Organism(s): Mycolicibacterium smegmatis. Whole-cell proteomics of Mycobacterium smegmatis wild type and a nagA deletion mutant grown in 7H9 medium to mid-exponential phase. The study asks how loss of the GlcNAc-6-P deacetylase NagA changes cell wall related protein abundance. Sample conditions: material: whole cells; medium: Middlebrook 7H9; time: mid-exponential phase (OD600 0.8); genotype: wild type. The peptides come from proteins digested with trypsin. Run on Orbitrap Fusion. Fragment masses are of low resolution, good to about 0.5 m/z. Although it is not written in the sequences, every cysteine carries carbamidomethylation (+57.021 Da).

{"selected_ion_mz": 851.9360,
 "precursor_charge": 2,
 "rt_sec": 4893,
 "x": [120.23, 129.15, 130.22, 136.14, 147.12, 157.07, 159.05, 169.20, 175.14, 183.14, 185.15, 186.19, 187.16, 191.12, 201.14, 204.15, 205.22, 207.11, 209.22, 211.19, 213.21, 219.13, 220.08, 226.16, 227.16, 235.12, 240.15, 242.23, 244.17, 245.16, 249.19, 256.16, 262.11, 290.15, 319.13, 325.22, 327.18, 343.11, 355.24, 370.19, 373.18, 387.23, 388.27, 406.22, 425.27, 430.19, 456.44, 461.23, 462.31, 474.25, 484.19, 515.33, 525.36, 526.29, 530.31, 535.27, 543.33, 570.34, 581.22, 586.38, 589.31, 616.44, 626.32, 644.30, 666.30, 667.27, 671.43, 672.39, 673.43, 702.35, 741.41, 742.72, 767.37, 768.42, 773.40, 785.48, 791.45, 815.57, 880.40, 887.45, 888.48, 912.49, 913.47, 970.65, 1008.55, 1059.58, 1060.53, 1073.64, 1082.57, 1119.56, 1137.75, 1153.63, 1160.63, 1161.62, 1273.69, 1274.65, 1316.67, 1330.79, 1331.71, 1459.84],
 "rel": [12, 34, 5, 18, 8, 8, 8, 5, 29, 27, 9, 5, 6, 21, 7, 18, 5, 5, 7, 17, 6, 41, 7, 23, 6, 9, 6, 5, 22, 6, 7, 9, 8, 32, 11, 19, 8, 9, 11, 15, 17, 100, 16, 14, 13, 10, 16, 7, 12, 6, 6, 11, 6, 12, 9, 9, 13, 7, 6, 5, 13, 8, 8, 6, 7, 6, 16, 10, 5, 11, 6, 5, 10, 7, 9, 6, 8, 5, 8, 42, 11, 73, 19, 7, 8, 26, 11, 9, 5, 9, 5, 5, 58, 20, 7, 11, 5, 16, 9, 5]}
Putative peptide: DKEGLTFPLLSDPDR (99%)
Modified residues: none
Elemental formula: C75H119N19O26
Error: +0.0 ppm
Intensity explained: 51%
Cleavages seen: 12 of 14
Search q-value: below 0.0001
Source protein: thioredoxin-dependent peroxiredoxin (MSMEG_4753, A0R1H3)
Organism: Mycolicibacterium smegmatis
Precursor neutral mass: 1701.857 Da
Order not fixed by the main ion series: D1-K2, S11-D12
Interpreted peaks: 120.23 -> Imm-F; 157.07 -> y1-H2O+; 175.14 -> y1+; 226.16 -> b2-H2O+; 244.17 -> b2+; 290.15 -> y2+; 355.24 -> b3-H2O+; 370.19 -> y3-NH3+; 373.18 -> b3+; 387.23 -> y3+; 388.27 -> y3+ iso1; 430.19 -> b4+; 484.19 -> y4-H2O+; 515.33 -> a5+; 525.36 -> b5-H2O+; 526.29 -> b5-NH3+; 530.31 -> y9++; 543.33 -> b5+; 589.31 -> y5+; 616.44 -> a6+; 626.32 -> b6-H2O+; 644.30 -> b6+; 702.35 -> y6+; 773.40 -> b7-H2O+; 785.48 -> y14-H2O++; 791.45 -> b7+; 815.57 -> y7+; 912.49 -> y8+; 913.47 -> y8+ iso1; 1059.58 -> y9+; 1060.53 -> y9+ iso1; 1160.63 -> y10+; 1161.62 -> y10+ iso1; 1273.69 -> y11+; 1316.67 -> b12+; 1330.79 -> y12+; 1331.71 -> y12+ iso1; 1459.84 -> y13+